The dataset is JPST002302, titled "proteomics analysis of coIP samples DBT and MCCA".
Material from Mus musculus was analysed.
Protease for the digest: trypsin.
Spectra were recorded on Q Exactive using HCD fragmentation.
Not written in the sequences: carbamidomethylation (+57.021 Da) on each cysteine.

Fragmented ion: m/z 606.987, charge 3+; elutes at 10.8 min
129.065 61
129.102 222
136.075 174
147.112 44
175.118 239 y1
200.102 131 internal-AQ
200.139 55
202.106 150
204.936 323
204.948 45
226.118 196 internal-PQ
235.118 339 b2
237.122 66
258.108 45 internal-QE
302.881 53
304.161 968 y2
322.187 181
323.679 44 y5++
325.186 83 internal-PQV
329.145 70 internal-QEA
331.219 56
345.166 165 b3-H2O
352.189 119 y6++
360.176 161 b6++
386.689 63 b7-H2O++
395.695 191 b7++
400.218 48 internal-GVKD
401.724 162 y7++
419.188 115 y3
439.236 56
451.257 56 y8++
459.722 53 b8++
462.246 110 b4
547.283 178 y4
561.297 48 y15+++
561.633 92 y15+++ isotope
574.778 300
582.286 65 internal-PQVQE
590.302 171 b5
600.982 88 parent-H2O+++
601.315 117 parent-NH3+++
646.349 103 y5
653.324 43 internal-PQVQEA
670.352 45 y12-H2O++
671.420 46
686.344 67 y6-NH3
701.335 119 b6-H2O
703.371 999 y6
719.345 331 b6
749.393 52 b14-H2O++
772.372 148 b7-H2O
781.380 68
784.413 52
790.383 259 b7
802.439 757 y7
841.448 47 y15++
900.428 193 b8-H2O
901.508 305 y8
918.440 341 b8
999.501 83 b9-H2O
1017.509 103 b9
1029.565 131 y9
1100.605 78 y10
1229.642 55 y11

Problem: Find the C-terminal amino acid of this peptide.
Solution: R = arginine.

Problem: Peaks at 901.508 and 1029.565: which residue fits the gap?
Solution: The difference is 128.057, which corresponds to glutamine (Q), residue mass 128.059.

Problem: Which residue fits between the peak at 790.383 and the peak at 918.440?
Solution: They sit 128.057 apart, and that matches glutamine (Q) (residue mass 128.059).

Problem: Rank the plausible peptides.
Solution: HPQVQEAQVVGVKDER
How sure: near certain, 99%